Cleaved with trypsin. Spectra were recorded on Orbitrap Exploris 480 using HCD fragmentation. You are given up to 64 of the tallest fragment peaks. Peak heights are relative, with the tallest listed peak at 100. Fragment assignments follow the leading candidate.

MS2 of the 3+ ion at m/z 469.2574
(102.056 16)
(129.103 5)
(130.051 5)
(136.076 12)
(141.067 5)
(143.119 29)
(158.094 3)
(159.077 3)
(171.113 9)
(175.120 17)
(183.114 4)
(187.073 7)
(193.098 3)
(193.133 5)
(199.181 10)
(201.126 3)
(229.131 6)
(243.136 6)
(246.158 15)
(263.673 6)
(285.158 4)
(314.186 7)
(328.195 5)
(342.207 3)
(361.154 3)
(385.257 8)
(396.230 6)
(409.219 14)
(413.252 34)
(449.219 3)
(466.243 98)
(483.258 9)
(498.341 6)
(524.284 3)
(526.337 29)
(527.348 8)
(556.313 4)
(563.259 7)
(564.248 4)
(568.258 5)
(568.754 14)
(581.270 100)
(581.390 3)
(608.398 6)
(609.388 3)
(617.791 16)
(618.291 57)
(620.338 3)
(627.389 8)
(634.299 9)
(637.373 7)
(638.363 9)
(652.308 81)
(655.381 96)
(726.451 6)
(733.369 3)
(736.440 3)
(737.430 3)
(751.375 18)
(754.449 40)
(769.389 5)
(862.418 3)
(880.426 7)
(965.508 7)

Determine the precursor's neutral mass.
1404.750 Da, the result of (m/z minus 1.00728) times 3.

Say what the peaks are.
175.120 → y1 +R
246.158 → y2 +A
409.219 → y3 +Y
466.243 → y4 +G
581.270 → y5 +D
652.308 → y6 +A
751.375 → y7 +V
880.426 → y8 +E
314.186 → b3 +KGQ
413.252 → b4 +V
526.337 → b5 +L
263.673 → b5^2+
655.381 → b6 +E
328.195 → b6^2+
754.449 → b7 +V
158.094 → y1-17
229.131 → y2-17
449.219 → y4-17
563.259 → y5-18
564.248 → y5-17
634.299 → y6-18
733.369 → y7-18
396.230 → b4-17
637.373 → b6-18
736.440 → b7-18
385.257 → a4
498.341 → a5
627.389 → a6
726.451 → a7
143.119 → int. VA-28
159.077 → int. AD-28
171.113 → int. VA
187.073 → int. AD
243.136 → int. LE
285.158 → int. GQV
102.056 → immonium E
136.076 → immonium Y

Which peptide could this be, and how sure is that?
KGQVLEVADGYAR (confidence 99%)

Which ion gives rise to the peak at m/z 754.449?
At m/z 754.449 the ion is b7, which denotes the first 7 residues (KGQVLEV), charge 1+.

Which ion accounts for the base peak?
You are looking at y5 at m/z 581.270, which corresponds to the last 5 residues (DGYAR), charge 1+.

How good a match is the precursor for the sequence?
Using the theoretical m/z of 469.2527, one obtains an error of +10.1 ppm.

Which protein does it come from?
Large ribosomal subunit protein bL9 (rplI, A0A8S0Y1P9), residues 15 to 27.